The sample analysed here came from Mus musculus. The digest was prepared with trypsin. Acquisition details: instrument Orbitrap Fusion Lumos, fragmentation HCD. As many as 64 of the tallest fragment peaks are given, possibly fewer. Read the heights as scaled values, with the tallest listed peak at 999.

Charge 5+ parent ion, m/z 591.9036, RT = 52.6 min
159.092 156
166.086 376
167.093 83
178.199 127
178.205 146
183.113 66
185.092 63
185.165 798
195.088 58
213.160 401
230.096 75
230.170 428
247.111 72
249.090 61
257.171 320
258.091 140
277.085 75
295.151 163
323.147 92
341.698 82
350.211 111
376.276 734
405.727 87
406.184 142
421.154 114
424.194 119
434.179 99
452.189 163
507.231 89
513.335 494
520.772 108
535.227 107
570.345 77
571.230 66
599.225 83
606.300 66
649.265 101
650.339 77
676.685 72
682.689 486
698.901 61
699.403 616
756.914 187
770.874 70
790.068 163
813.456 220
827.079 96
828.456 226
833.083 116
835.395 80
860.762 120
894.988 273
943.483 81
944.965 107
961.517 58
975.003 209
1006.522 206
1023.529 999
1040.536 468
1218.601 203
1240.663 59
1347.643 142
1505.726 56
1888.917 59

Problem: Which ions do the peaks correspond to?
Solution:
376.28,y(1) +K(+229.16)
513.34,y(2) +H
257.17,y(2)^2
350.21,y(3)^2 +W
828.46,y(4) +E
943.48,y(5) +D
1040.54,y(6) +P
520.77,y(6)^2
756.91,y(8)^2 +DK(+229.16)
813.46,y(9)^2 +L
894.99,y(10)^2 +Y
975.00,y(11)^2 +C(+57.02)
650.34,y(11)^3
1023.53,y(12)^2 +P
682.69,y(12)^3
790.07,y(16)^3
833.08,y(17)^3 +E
213.16,b(2) +VL
341.70,y(3)-17^2
405.73,y(4)-18^2
185.17,a(2)
167.09,internal GH-28
195.09,internal GH
230.10,internal PC(+57.02)-28
247.11,internal VM(+15.99)
249.09,internal M(+15.99)E-28
258.09,internal PC(+57.02)
277.09,internal M(+15.99)E
323.15,internal GAGH
421.15,internal PC(+57.02)Y
570.35,internal DK(+229.16)P
649.27,internal PC(+57.02)YLD
1006.52,internal PC(+57.02)YLDK(+229.16)
159.09,imm W
230.17,tag ion

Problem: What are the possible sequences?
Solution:
1. VLVM(+15.99)EGAGHPC(+57.02)YLDK(+229.16)PDEWHK(+229.16), probability 95%

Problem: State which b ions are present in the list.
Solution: b2.